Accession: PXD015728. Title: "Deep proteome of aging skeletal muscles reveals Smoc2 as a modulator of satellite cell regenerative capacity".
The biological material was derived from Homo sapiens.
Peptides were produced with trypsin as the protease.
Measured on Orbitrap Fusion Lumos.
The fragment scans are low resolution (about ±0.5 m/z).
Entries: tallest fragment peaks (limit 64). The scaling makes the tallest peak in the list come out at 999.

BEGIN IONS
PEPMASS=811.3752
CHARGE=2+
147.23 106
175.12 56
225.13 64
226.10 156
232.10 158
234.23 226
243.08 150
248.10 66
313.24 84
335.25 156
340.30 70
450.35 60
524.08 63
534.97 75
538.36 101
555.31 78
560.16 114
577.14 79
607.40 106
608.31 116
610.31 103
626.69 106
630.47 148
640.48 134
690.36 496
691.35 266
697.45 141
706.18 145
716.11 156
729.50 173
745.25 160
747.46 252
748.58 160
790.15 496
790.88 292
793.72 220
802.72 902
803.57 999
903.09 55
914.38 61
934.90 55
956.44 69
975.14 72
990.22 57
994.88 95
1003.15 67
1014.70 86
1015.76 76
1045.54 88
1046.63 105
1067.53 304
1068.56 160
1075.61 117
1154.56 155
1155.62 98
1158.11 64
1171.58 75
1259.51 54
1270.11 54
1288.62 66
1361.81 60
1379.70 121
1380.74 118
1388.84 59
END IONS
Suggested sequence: QNPQSPPQDSSVTSK with a sodium ion in place of a proton (+21.982 Da) (unlocalised) (confidence 0.90)
From protein: Protein deacetylase HDAC6 (HDAC6, Q9UBN7) | Location: 18-32 | Organism: Homo sapiens
Peak assignments: 147.23 y1, 225.13 b2-H2O, 226.10 b2-NH3, 234.23 y2, 243.08 b2, 335.25 y3, 340.30 b3, 450.35 b4-H2O, 538.36 b5-NH3, 555.31 b5, 608.31 y6, 690.36 y13++, 745.25 y7, 747.46 y14++, 802.72 parent-H2O++, 1067.53 y10, 1068.56 y10 iso1, 1154.56 y11, 1155.62 y11 iso1, 1171.58 b11-NH3, 1259.51 a12, 1379.70 y13, 1380.74 y13 iso1